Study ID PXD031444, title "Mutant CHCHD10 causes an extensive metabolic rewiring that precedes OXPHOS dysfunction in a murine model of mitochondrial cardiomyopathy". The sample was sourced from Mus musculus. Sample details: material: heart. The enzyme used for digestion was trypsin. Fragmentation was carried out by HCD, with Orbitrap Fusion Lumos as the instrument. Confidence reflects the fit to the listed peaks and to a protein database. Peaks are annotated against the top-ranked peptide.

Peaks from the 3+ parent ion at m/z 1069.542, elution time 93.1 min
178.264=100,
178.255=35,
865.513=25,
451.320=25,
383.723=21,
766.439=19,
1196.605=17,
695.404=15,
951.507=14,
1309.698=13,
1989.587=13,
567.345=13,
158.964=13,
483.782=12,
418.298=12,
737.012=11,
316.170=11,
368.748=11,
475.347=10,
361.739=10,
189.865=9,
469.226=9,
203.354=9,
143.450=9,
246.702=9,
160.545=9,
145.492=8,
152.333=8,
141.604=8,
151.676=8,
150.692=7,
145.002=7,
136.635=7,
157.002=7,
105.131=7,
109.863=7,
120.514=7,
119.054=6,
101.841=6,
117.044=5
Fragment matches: y_1 451.320 | b_2 567.345 | b_3 695.404 | b_4 766.439 | b_5 865.513 | y_7 951.507 | b_8 1196.605 | b_9 1309.698
Putative peptide: [TMTpro]-VYQAVTDDLPAAFVDGTTSGGDGDVK[TMTpro]
Confidence in the match: high, 90%
Modified residues: a TMTpro tag on the N-terminus and a TMTpro tag on K26; Chemical formula: C128[13C]14H222N30[15N]4O49; Source protein: Repulsive guidance molecule B (Rgmb, Q7TQ33); Protein positions: 234-259; Protein's organism: Mus musculus; Observed mass: 3205.604 Da; Residues whose order the peaks leave open: V1-Y2, T6-D8, P10-S19, G20-V25